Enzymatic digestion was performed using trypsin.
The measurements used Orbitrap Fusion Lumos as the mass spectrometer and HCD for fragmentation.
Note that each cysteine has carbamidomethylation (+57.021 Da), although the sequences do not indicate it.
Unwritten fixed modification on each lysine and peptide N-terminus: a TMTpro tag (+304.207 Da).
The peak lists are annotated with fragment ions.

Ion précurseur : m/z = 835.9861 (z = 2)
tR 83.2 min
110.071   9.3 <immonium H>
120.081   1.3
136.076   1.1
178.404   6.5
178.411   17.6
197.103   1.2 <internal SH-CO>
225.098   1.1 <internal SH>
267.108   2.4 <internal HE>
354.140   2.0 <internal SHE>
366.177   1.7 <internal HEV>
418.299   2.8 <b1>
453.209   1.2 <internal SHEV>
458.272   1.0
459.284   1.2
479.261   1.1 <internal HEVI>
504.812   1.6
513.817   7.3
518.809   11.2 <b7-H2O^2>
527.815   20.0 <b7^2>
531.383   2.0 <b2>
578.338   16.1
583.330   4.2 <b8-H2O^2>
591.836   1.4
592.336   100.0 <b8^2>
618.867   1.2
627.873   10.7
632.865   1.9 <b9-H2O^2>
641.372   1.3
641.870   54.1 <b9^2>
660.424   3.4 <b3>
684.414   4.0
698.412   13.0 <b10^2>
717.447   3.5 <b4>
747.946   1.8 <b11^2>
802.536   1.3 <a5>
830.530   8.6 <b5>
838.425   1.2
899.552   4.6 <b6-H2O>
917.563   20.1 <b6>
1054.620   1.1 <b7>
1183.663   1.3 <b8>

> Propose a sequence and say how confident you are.
#1 LIEGLSHEVIVSA, probability 99%

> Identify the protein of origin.
Protein RCC2 (RCC2, Q9P258), residues 195 to 207.

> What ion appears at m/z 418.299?
m/z 418.299: b1, the first residue (L), charge 1+.

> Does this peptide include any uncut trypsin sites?
Missed sites: 0.

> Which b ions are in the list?
b1, b2, b3, b4, b5, b6, b7, b8, b9, b10 and b11.